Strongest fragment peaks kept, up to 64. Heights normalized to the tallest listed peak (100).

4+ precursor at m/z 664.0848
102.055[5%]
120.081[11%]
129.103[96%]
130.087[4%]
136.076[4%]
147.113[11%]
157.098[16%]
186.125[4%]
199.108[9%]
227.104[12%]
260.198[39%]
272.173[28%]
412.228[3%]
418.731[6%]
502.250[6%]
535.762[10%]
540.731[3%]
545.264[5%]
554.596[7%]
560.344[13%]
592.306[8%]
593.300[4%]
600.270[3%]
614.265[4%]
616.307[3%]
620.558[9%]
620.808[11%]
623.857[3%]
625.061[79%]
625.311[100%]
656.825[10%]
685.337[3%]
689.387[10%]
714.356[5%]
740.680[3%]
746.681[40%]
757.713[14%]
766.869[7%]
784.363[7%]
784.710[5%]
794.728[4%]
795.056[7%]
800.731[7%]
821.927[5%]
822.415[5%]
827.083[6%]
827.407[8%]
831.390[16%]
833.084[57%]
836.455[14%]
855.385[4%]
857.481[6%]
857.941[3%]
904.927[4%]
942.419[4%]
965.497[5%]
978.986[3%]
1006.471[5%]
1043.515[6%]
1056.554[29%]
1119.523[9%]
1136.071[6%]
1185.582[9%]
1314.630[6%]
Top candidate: GVPEGKENEASKIEGYEFEGKDLK [very high]
Modified residues: none
Calculated mass: 2652.2919 Da
Cleavages seen: 15 of 23
Protein match: Type-2 serine--tRNA ligase (serS, O30520)
Protein positions: 36-59
Peak labels: y22++++ isotope 625.311, a2 129.103, y22++++ 625.061, y22+++ 833.084, y2 260.198, b2 157.098, y20+++ 757.713, y7 836.455, y5 560.344, PE internal 227.104, y1 147.113, imm F 120.081, y6 689.387, PE-CO internal 199.108, y10 1185.582, y21+++ 800.731, y20++ 1136.071, y11 1314.630, y7++ 418.731, y18++ 1043.515, y8 965.497, y12++ 714.356, imm E 102.055, y14++ 821.927, y1-NH3 130.087, GK internal 186.125, imm Y 136.076, y10++ 593.300, y17++ 978.986

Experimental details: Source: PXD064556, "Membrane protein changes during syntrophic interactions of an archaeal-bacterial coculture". Species listed for the study: Nitratidesulfovibrio vulgaris str. Hildenborough and Methanococcus maripaludis S2. Conditions of this sample: material: whole cells; medium: CCMA medium, anaerobic, 37 °C; time: stationary phase. Digestion: trypsin. MS instrument: Orbitrap Exploris 480 | fragmentation: HCD.